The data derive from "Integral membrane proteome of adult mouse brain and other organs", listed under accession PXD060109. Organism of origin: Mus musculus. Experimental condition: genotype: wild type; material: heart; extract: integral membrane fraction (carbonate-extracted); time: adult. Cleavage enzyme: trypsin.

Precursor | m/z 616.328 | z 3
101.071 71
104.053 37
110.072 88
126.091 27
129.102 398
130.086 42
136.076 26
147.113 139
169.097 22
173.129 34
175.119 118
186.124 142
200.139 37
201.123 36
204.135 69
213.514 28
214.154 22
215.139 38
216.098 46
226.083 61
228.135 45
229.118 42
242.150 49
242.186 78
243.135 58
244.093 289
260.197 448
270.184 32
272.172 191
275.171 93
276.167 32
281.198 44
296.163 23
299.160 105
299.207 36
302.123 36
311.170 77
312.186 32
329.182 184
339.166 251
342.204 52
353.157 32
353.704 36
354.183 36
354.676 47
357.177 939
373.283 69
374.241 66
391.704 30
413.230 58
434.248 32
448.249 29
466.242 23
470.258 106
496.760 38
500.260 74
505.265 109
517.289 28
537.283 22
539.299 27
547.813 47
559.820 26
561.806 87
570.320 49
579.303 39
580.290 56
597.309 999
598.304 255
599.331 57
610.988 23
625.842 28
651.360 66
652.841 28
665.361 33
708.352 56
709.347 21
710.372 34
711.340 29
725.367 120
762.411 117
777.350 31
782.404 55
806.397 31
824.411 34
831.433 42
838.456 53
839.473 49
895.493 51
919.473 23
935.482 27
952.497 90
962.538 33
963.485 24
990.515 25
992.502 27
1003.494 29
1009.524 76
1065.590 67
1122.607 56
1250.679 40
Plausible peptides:
  GKLTNHMINLQPSHTR: 99%
PTMs: none
Molecular formula: C78H131N27O23S
Calculated mass: 1845.9632 Da
Intensity explained: 41%
Bond coverage: 12 of 15
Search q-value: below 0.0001
Order not fixed by the main ion series: G1-K2, T4-H6
Peak labels: y(1) (175.119) | y(2) (276.167) | y(3) (413.230) | y(4) (500.260) | y(5) (597.309) | y(5)(2+) (299.160) | y(6) (725.367) | y(7) (838.456) | y(8) (952.497) | y(9) (1065.590) | y(14)(2+) (831.433) | b(2) (186.124) | b(3) (299.207) | b(6) (651.360) | b(7) (782.404) | b(7)(2+) (391.704) | b(8) (895.493) | b(8)(2+) (448.249) | b(9) (1009.524) | b(9)(2+) (505.265) | b(10) (1122.607) | b(10)(2+) (561.806) | b(11) (1250.679) | b(11)(2+) (625.842) | y(5)-H2O (579.303) | y(5)-NH3 (580.290) | y(6)-NH3 (708.352) | y(6)-H2O(2+) (354.183) | y(6)-NH3(2+) (354.676) | y(8)-NH3 (935.482) | b(2)-NH3 (169.097) | b(3)-H2O (281.198) | b(9)-NH3 (992.502) | b(9)-NH3(2+) (496.760) | b(12)-H2O(2+) (665.361) | internal LTN-H2O (311.170) | internal LTN (329.182) | internal TNH (353.157) | internal LTNH (466.242) | Q immonium (101.071) | M immonium (104.053) | H immonium (110.072)